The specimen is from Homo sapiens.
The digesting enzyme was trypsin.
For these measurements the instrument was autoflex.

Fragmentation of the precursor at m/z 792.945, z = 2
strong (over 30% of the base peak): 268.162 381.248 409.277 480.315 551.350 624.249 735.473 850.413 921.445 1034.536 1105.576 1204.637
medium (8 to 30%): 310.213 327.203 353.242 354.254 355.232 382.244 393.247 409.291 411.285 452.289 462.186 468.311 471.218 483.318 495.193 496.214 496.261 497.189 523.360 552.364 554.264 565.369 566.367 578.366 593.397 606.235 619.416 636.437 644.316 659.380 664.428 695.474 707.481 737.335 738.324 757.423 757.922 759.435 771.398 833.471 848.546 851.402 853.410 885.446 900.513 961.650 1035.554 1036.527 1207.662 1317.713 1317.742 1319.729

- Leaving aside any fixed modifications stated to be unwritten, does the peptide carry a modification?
  Yes. Modification entry: carbamidomethylation on C12.

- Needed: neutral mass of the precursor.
  The expression (m/z − 1.00728) × 2 evaluates to 1583.875 Da.

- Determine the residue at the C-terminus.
  The residue is lysine (K).

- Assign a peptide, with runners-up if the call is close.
  APVLVALALIEC(+57.02)GMK (confidence 99%)

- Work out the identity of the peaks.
  624.249	y5+
737.335	y6+
850.413	y7+
921.445	y8+
1034.536	y9+
1105.576	y10+
1204.637	y11+
1317.713	y12+
659.380	y12++
757.423	y14++
268.162	b3+
381.248	b4+
480.315	b5+
551.350	b6+
664.428	b7+
735.473	b8+
848.546	b9+
961.650	b10+
606.235	y5-H2O+
523.360	a6+
636.437	a7+
707.481	a8+
310.213	internal-PVL
355.232	internal-VALA
409.277	internal-PVLV
593.397	internal-PVLVAL

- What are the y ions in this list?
  y5, y6, y7, y8, y9, y10, y11, y12 and y14.

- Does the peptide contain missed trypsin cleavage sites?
  Zero.